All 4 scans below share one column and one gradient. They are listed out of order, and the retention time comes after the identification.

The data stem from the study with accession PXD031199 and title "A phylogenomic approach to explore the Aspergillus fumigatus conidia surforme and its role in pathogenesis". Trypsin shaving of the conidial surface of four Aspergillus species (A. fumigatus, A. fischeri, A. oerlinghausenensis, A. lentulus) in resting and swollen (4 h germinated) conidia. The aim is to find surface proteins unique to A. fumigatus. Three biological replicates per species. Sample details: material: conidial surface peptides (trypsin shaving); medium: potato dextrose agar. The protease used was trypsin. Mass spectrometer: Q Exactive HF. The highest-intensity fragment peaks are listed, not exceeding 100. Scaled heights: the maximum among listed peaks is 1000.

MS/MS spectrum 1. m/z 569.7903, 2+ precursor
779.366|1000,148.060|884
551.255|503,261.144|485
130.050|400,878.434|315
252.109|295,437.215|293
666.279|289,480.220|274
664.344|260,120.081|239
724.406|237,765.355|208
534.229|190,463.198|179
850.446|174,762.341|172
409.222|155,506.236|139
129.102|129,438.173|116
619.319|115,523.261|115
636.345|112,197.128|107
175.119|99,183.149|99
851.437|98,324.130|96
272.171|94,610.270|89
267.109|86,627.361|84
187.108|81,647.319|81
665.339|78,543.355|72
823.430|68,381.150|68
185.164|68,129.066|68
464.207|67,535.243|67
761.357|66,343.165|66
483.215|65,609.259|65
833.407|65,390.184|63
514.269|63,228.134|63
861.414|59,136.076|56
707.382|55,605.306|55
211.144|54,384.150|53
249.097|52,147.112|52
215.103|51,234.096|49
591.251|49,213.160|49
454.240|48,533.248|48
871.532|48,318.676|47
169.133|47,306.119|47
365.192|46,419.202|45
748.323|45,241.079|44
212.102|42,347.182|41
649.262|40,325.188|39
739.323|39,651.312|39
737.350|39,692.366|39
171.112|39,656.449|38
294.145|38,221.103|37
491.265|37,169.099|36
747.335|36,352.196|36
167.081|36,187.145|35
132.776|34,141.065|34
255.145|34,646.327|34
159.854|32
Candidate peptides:
* LGEHNIDVLE 0.99
What each peak is: 148.060 is y1 +E, 261.144 is y2 +L, 171.112 is b2 +LG, 437.215 is b4 +EH, 551.255 is b5 +N, 664.344 is b6 +I, 779.366 is b7 +D, 390.184 is b7++, 878.434 is b8 +V, 130.050 is y1-H2O, 419.202 is b4-H2O, 533.248 is b5-H2O, 534.229 is b5-NH3, 646.327 is b6-H2O, 647.319 is b6-NH3, 761.357 is b7-H2O, 762.341 is b7-NH3, 861.414 is b8-NH3, 523.261 is a5, 636.345 is a6, 185.164 is int VL-CO, 187.108 is int DV-CO, 213.160 is int VL, 215.103 is int DV, 228.134 is int NI, 249.097 is int EH-H2O, 252.109 is int HN, 267.109 is int EH, 306.119 is int GEH-H2O, 324.130 is int GEH, 365.192 is int HNI, 381.150 is int EHN, 438.173 is int GEHN, 480.220 is int HNID
tR = 46.5 min

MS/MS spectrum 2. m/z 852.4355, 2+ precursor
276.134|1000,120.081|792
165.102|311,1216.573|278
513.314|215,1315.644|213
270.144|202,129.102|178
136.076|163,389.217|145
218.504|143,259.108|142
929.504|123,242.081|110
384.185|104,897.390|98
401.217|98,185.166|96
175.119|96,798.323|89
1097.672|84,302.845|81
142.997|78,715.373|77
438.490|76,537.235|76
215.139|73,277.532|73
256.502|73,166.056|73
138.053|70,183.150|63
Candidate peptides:
* FQIVGDDLTVTNPER 0.99
What each peak is: 175.119 is y1 +R, 401.217 is y3 +PE, 715.373 is y6 +VTN, 929.504 is y8 +LT, 1216.573 is y11 +GDD, 1315.644 is y12 +V, 276.134 is b2 +FQ, 389.217 is b3 +I, 384.185 is y3-NH3, 259.108 is b2-NH3, 215.139 is int LT, 120.081 is imm(F)
tR = 52.3 min

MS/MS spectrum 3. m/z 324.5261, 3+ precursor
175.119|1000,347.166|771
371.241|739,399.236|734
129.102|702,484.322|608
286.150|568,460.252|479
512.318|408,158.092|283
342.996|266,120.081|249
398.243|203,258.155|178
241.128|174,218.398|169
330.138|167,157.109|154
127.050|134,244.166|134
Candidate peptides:
* RELIIGDR 0.99
What each peak is: 175.119 is y1 +R, 347.166 is y3 +GD, 460.252 is y4 +I, 286.150 is b2 +RE, 399.236 is b3 +L, 512.318 is b4 +I, 157.109 is y1-H2O, 158.092 is y1-NH3, 330.138 is y3-NH3, 258.155 is a2, 371.241 is a3, 484.322 is a4
tR = 38.3 min

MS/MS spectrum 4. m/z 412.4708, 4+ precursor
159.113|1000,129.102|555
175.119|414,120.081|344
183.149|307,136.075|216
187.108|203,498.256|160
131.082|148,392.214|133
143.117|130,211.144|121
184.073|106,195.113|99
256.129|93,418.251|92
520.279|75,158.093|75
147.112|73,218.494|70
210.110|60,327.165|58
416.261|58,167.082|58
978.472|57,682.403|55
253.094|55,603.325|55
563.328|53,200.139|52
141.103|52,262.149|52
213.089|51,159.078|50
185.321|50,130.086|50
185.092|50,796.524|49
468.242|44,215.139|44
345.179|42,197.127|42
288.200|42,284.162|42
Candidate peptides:
* SVSAPPLPDHLDSRR 0.99
What each peak is: 175.119 is y1 +R, 418.251 is y3 +SR, 392.214 is y6++ +HLD, 498.256 is y8++ +PD, 603.325 is y10++ +PL, 187.108 is b2 +SV, 345.179 is b4 +SA, 158.093 is y1-NH3, 978.472 is y8-NH3, 256.129 is b3-H2O, 327.165 is b4-H2O, 159.113 is a2, 131.082 is int SA-CO, 159.078 is int SA, 183.149 is int PL-CO, 185.092 is int PD-CO, 195.113 is int PP, 211.144 is int PL, 213.089 is int PD, 253.094 is int DH, 520.279 is int PPLPD
tR = 41.7 min